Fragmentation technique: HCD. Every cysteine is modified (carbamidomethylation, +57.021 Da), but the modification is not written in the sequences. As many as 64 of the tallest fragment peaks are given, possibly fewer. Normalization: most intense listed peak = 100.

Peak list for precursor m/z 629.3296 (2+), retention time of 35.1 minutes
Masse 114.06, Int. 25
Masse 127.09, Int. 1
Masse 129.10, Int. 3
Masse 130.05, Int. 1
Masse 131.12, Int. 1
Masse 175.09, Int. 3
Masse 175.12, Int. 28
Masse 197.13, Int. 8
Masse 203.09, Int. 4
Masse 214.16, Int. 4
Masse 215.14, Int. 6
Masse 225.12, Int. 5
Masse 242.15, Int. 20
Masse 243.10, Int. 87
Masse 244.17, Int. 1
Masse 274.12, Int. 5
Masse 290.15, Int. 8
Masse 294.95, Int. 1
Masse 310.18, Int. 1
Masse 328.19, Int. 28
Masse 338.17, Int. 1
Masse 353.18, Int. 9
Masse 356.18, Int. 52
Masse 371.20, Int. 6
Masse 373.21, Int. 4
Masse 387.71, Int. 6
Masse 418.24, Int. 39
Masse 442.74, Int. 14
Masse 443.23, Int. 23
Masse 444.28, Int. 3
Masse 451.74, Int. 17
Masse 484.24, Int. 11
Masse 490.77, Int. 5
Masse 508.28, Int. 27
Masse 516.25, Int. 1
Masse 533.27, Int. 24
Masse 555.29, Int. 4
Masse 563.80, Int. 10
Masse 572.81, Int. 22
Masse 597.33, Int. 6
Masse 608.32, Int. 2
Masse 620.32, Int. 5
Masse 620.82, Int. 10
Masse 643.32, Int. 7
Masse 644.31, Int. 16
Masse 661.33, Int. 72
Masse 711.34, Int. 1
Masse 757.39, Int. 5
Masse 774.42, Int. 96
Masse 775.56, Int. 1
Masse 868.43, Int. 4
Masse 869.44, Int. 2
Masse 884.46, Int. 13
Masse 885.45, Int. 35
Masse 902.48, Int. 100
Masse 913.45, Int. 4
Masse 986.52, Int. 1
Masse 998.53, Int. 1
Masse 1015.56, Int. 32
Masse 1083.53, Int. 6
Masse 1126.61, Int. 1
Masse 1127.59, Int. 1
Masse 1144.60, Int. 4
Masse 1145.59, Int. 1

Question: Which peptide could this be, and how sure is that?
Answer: [+42.0106]-AEIQIQDKDR
Certainty: 99%

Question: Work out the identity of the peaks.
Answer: 114.06 (b1); 175.12 (y1); 214.16 (int. IQ-CO); 242.15 (int. IQ); 243.10 (b2); 290.15 (y2); 328.19 (a3); 338.17 (b3-H2O); 353.18 (int. EIQ-H2O); 356.18 (b3); 371.20 (int. EIQ); 387.71 (y6++); 418.24 (y3); 442.74 (y7-H2O++); 443.23 (y7-NH3++); 451.74 (y7++); 484.24 (b4); 508.28 (y8++); 516.25 (y4-NH3); 533.27 (y4); 563.80 (y9-H2O++); 572.81 (y9++); 597.33 (b5); 620.32 (precursor-H2O++); 620.82 (precursor-NH3++); 643.32 (y5-H2O); 644.31 (y5-NH3); 661.33 (y5); 757.39 (y6-NH3); 774.42 (y6); 884.46 (y7-H2O); 885.45 (y7-NH3); 902.48 (y7); 998.53 (y8-NH3); 1015.56 (y8); 1083.53 (b9); 1144.60 (y9)

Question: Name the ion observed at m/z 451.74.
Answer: At m/z 451.74: y7++, corresponding to the last 7 residues (QIQDKDR), charge 2+.

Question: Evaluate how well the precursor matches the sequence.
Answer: The m/z calculates to 629.3253, so the error is +6.8 ppm.